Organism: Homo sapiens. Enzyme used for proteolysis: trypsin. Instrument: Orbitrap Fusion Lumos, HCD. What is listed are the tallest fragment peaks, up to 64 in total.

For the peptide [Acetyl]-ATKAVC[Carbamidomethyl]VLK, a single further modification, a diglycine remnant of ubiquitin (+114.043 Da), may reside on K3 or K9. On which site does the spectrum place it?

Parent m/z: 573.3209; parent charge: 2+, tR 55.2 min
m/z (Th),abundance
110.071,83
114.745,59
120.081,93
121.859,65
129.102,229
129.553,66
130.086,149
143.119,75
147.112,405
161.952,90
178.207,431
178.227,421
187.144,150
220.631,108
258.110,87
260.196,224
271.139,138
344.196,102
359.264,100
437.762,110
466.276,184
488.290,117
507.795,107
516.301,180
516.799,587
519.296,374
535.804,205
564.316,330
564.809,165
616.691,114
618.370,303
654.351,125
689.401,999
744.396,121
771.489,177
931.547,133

The signal assigned to y1 at 147.112, y4 at 519.296 and y6 at 689.401 is compatible with K3 and not with K9. K3 carries the modification: [Acetyl]-ATK[GG]AVC[Carbamidomethyl]VLK.

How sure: 0.99
Assignments: {"129.102": "y1-H2O", "130.086": "y1-NH3", "147.112": "y1", "260.196": "y2", "359.264": "y3", "466.276": "y7²⁺", "507.795": "y8-H2O²⁺", "516.799": "y8²⁺", "519.296": "y4", "564.316": "parent-H2O²⁺", "564.809": "parent-NH3²⁺", "618.370": "y5", "689.401": "y6", "931.547": "y7"}